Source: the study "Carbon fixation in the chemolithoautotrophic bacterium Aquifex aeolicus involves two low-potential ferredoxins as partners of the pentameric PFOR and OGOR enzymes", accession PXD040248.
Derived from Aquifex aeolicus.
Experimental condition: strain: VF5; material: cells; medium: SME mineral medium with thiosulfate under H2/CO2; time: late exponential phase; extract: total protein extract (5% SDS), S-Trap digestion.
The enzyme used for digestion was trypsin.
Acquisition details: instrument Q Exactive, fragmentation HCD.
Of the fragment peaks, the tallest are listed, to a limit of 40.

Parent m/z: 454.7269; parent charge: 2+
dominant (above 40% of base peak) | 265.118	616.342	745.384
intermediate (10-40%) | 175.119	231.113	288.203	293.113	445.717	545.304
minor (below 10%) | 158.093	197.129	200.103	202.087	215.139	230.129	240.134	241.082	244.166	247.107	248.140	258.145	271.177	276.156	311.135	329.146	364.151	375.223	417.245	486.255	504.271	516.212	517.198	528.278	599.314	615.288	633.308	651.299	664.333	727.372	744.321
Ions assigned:
- y1 +R, 175.12
- y2 +I, 288.20
- y3 +E, 417.25
- y4 +Q, 545.30
- y5 +A, 616.34
- y6 +E, 745.38
- b2 +YE, 293.11
- b3 +A, 364.15
- y1-17, 158.09
- y2-17, 271.18
- y4-17, 528.28
- y5-17, 599.31
- y6-18, 727.37
- a2, 265.12
- p-18^2, 445.72
- int(AQ), 200.10
- int(EAQ-18), 311.14
- int(EAQ), 329.15
What it could be:
1) YEAQEIR, firm, 99%
Error: -0.8 ppm; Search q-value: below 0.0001; Protein match: Isoleucine--tRNA ligase (ileS, O66651); Protein positions: 166-172; Species: Aquifex aeolicus; Observed mass: 907.439 Da; Order taken from the database: none